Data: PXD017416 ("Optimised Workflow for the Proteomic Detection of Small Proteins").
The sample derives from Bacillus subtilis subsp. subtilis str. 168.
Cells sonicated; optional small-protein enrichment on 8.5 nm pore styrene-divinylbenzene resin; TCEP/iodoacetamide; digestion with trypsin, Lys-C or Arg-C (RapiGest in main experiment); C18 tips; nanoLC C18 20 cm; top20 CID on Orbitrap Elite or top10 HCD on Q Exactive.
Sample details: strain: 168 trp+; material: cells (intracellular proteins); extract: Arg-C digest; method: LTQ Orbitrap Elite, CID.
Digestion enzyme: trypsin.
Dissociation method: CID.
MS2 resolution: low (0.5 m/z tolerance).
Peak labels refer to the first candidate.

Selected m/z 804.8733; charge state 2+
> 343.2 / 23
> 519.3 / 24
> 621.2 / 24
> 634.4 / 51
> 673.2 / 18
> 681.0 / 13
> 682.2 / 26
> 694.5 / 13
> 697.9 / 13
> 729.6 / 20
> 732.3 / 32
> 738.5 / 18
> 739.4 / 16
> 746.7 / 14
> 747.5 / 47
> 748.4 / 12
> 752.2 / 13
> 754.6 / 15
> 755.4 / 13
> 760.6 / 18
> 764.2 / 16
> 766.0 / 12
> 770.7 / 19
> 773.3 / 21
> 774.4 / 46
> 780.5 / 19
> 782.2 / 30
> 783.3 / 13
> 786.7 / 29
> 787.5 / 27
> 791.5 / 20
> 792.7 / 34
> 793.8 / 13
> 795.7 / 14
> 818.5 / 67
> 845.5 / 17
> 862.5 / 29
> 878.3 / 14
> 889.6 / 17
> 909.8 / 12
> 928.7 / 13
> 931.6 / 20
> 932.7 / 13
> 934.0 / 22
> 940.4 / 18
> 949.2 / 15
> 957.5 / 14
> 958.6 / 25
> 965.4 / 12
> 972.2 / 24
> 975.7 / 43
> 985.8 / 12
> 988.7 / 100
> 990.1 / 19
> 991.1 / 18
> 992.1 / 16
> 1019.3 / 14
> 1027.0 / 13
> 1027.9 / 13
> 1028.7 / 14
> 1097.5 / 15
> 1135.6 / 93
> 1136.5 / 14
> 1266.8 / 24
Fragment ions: 519.3 y4; 634.4 y5; 747.5 y6; 818.5 y7; 931.6 y8; 988.7 y9; 1135.6 y10; 1266.8 y11; 343.2 b3; 621.2 b5; 791.5 b7; 862.5 b8; 975.7 b9; 774.4 b7-NH3; 845.5 b8-NH3; 957.5 b9-H2O; 958.6 b9-NH3; 748.4 y6 iso1; 932.7 y8 iso1; 1136.5 y10 iso1
First choice: DNLMFGLALDEENK (0.99)
Theoretical neutral mass: 1607.7501 Da | Precursor error: -11.2 ppm | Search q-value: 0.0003 | From protein: Uncharacterized protein YpmA (ypmA, P54395) | Location: 33-46 | Species: Bacillus subtilis | Precursor neutral mass: 1607.732 Da | Residues the ladder does not order: D1-L3, E11-K14